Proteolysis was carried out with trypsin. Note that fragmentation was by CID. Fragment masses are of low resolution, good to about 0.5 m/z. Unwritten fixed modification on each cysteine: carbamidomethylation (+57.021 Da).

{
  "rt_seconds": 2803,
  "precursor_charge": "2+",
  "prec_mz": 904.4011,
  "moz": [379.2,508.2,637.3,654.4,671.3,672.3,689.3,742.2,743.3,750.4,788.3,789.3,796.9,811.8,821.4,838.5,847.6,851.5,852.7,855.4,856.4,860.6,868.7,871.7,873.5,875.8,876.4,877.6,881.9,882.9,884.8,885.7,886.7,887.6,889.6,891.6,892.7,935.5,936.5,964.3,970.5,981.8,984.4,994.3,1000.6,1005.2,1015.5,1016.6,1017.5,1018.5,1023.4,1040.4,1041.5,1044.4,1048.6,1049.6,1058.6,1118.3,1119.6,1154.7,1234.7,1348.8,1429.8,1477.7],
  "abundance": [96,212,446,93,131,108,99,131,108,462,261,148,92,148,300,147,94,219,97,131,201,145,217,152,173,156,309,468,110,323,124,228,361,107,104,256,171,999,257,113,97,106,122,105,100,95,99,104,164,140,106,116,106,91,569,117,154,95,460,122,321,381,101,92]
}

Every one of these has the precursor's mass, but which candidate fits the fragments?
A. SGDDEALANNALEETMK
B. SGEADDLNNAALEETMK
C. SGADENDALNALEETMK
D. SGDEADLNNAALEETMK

C: SGADENDALNALEETMK. Matched b and y ions per candidate: 11 for A, 10 for B, 17 for C and 10 for D.

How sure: 99%
Fragment assignments: 379.2 y3, 508.2 y4, 637.3 y5, 750.4 y6, 821.4 y7, 935.5 y8, 1048.6 y9, 1119.6 y10, 1234.7 y11, 1348.8 y12, 1477.7 y13, 796.9 y14^2+, 689.3 b7, 873.5 b9, 1058.6 b11, 1429.8 b14, 671.3 b7-H2O, 742.2 b8-H2O, 855.4 b9-H2O, 856.4 b9-NH3, 970.5 b10-NH3, 1040.4 b11-H2O, 936.5 y8 isotope, 1049.6 y9 isotope